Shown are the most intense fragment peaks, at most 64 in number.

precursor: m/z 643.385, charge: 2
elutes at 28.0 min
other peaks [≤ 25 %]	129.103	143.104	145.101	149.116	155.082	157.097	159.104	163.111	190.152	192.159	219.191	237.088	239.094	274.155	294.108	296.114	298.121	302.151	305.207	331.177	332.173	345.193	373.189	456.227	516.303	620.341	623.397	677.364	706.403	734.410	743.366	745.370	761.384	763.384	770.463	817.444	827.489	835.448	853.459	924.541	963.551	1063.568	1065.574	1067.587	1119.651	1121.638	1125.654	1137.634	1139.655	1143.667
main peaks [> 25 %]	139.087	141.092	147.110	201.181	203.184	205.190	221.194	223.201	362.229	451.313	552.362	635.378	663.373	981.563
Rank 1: (+304.21)-GPGFATK(+304.21)
ID confidence: high
Matched intensity: 32%; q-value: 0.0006; Neutral mass: 1284.755 Da; Residues whose order the peaks leave open: none
Annotated peaks: 451.31 (y1 +K(+304.21)) | 552.36 (y2 +T) | 623.40 (y3 +A) | 770.46 (y4 +F) | 827.49 (y5 +G) | 924.54 (y6 +P) | 362.23 (b1 +(+304.21)-G) | 516.30 (b3 +PG) | 663.37 (b4 +F) | 734.41 (b5 +A) | 835.45 (b6 +T) | 817.44 (b6-H2O) | 635.38 (a4) | 305.21 (cleaved tag)

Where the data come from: Origin (species): Capra hircus. The sample: strain: Anhui white goat; material: ovary; itraq mix: prepubertal and pubertal ovaries. The protease here was trypsin. Tandem mass spectra were obtained on Q Exactive HF.